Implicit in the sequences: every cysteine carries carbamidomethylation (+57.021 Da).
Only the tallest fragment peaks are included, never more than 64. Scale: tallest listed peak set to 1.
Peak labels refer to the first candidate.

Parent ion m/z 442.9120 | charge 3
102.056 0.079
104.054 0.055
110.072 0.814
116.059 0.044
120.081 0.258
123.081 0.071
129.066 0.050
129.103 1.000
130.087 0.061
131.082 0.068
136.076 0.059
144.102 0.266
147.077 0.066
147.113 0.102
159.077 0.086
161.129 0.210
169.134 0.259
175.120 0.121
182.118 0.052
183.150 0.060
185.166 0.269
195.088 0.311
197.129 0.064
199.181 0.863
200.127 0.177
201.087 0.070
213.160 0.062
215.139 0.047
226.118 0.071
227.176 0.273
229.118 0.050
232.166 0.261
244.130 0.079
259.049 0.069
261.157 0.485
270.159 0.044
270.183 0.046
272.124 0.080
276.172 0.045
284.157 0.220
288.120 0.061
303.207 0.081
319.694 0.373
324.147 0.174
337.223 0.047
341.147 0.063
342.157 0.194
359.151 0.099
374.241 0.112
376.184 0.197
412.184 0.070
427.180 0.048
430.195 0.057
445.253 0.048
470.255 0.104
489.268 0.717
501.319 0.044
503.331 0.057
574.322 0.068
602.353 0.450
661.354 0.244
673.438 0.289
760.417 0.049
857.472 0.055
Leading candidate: not identified
Neutral mass: 1325.714 Da

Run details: Organisms in this study: Candidatus Kuenenia stuttgartensis and Candidatus Brocadia sapporoensis. The sample: material: enrichment culture biomass. The digesting enzyme was trypsin. Spectra from Q Exactive, fragmentation method HCD.